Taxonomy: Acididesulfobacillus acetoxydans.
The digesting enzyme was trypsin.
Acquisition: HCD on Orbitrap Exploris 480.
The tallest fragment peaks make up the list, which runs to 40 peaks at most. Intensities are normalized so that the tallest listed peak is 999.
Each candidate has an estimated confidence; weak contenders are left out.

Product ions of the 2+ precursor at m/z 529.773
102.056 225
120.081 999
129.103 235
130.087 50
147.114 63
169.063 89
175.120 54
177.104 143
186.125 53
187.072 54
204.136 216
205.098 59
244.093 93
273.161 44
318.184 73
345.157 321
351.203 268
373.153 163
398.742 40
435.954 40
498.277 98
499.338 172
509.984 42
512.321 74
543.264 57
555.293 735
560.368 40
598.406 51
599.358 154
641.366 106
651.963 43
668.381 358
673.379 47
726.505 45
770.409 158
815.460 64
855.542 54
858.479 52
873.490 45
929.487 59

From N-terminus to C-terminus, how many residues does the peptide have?
The peptide is 10 residues long.

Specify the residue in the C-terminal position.
Residue: lysine (K).

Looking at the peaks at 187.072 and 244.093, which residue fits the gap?
The gap comes to 57.021. The residue that fits is glycine (G), residue mass 57.021.

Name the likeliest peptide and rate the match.
* EGGFLGFFGK | very high, 99%

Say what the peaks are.
a1 (102.06) | F immonium (120.08) | y1-H2O (129.10) | y1-NH3 (130.09) | y1 (147.11) | b2-H2O (169.06) | int GF-CO (177.10) | y2-H2O (186.13) | b2 (187.07) | y2 (204.14) | int GF (205.10) | b3 (244.09) | int GFL (318.18) | y3 (351.20) | b4-H2O (373.15) | y4 (498.28) | b6-H2O (543.26) | y5 (555.29) | y6 (668.38) | y7 (815.46) | y9 (929.49)
Looks chimeric with: LRLEEEFGGEVEKVPVKR, 4+, precursor 529.30. Ions: y1 (175.12) | y4 (499.34) | b4 (512.32) | y5 (598.41) | b5 (641.37) | y6 (726.51) | b6 (770.41) | y7 (855.54)